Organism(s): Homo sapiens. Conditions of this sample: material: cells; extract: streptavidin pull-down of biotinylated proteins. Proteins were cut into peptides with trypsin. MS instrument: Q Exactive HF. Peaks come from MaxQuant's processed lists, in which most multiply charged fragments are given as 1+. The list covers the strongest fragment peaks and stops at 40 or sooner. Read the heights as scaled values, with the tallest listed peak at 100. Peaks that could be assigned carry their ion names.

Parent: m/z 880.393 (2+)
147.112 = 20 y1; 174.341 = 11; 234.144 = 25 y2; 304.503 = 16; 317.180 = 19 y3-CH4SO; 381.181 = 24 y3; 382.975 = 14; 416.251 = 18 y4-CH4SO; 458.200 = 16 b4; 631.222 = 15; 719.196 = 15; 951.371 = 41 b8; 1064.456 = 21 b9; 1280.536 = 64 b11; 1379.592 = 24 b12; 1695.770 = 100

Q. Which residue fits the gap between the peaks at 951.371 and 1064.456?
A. Delta = 113.085; match: leucine or isoleucine (L/I) (residue mass 113.084).

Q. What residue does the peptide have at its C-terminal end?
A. That is lysine (K).

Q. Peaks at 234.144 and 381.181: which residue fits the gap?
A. The residue matching the gap of 147.037 is methionine (M) with oxidation, residue mass 147.035.

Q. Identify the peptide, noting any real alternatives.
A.
1) GREDESYNISEVM[Oxidation]SK 99%

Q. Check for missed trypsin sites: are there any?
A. 1 in total, after R2.

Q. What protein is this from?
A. Lymphoid-specific helicase (HELLS, Q9NRZ9), residues 130 to 144.

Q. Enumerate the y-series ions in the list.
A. y1, y2 and y3.

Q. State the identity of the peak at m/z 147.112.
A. The peak at m/z 147.112 belongs to y1, i.e. the last residue (K), charge 1+.